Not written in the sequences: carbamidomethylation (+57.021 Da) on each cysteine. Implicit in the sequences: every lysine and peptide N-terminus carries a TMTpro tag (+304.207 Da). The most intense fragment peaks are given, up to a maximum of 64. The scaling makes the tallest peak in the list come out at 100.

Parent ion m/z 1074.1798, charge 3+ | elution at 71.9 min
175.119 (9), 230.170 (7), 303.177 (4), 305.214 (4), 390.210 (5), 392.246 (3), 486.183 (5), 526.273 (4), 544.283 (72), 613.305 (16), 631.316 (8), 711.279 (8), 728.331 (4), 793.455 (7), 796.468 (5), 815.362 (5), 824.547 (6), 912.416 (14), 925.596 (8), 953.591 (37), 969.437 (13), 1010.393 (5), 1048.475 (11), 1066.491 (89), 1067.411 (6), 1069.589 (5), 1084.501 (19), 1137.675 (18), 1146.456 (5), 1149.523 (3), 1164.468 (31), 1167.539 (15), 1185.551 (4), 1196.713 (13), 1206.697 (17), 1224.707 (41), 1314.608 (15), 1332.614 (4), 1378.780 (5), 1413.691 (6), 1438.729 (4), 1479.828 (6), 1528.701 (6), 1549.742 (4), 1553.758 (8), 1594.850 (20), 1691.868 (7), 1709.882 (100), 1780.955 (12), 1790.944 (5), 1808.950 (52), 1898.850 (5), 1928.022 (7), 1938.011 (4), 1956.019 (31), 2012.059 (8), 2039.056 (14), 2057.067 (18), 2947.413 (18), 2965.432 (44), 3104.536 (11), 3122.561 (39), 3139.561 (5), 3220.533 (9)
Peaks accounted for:
y1 +R: 175.119
y2 +Q: 303.177
y3 +S: 390.210
y5 +PG: 544.283
y6 +S[+79.9663]: 711.279
y9 +PSD: 1010.393
y10 +G: 1067.411
y11 +P: 1164.468
b1 +S: 392.246
b2 +K: 824.547
b3 +E: 953.591
b5 +PS: 1137.675
b6 +S: 1224.707
b8 +PG: 1378.780
b9 +T: 1479.828
b10 +D: 1594.850
b11 +D: 1709.882
b12 +V: 1808.950
b13 +F: 1956.019
b14 +T: 2057.067
y5-H2O: 526.273
y6-H3PO4: 613.305
y7-H3PO4: 728.331
y8-H3PO4: 815.362
y9-H3PO4: 912.416
y10-H3PO4: 969.437
y11-H3PO4: 1066.491
y11-H2O: 1146.456
y12-H3PO4: 1167.539
y13-H3PO4: 1314.608
y15-H3PO4: 1528.701
y19-H3PO4: 1898.850
b6-H2O: 1206.697
b11-H2O: 1691.868
b12-H2O: 1790.944
b13-H2O: 1938.011
b14-H2O: 2039.056
a3: 925.596
a6: 1196.713
a12: 1780.955
a13: 1928.022
prec: 3220.533
PGTDD internal: 486.183
tag ion: 305.214
Putative peptide: SKEPSSPGTDDVFTPGPSDS[+79.9663]PGSQR
Confidence: 0.99
Molecular formula: C121[13C]14H213N32[15N]4O52P
Calculated monoisotopic mass: 3219.5218 Da
Intensity explained: 78%
Backbone bonds with an ion: 19 of 24
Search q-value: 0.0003
Taxon: Rattus norvegicus
Observed mass: 3219.518 Da

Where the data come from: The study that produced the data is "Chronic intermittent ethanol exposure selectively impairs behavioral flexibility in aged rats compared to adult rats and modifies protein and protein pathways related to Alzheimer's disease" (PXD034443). The origin of the sample is Rattus norvegicus. Recorded for this sample: material: hippocampus; time: aged (70 weeks old at start); extract: phosphopeptide enrichment; tmt mix: ethanol gavage and water gavage rats; fraction: 5. Peptides were generated by digestion with trypsin. Analysis was carried out on Q Exactive HF.